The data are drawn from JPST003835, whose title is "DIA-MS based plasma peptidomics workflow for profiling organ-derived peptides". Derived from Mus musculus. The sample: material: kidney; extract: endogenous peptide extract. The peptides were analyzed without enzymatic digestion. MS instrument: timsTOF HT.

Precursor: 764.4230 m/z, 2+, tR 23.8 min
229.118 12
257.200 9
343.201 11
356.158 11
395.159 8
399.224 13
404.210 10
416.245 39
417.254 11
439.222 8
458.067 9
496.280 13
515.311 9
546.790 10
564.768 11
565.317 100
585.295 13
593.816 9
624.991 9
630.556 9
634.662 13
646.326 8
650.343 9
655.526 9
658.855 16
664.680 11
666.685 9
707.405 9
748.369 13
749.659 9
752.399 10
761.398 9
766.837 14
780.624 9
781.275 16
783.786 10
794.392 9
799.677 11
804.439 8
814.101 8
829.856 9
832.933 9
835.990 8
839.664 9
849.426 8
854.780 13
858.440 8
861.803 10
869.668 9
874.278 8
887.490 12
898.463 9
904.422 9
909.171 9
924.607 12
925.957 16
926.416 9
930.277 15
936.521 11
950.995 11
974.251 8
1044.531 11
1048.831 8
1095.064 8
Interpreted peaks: [(416.245, "y4+"), (515.311, "y5+"), (565.317, "y11++"), (593.816, "y12++"), (399.224, "b4+"), (496.280, "b5+")]
Ranked matches:
* LVEGPPPPPEVPKTA (confidence 90%)
Modified residues: none | Elemental formula: C71H114N16O21 | Calculated monoisotopic mass: 1526.8344 Da | Explained intensity: 24% | Organism: Mus musculus | Precursor neutral mass: 1526.831 Da | Order not shown by the fragments: L1-E3, P6-E10, P12-A15